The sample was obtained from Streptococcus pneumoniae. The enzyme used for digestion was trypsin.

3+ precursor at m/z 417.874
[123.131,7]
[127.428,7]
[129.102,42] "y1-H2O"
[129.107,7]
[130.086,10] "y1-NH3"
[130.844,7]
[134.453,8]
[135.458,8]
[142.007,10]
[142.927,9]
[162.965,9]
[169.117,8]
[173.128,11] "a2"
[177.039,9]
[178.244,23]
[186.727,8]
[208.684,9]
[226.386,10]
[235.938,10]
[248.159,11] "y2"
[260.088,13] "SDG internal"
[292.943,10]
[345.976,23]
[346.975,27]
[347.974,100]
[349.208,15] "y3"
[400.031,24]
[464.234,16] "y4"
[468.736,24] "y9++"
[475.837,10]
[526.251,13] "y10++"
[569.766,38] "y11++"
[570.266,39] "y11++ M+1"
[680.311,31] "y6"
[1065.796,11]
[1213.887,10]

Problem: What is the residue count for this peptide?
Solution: The peptide is 12 residues long.

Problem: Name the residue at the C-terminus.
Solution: Lysine, i.e. K.

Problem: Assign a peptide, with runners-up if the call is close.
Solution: LSDGAKTDDTTK
Probability correct: 99%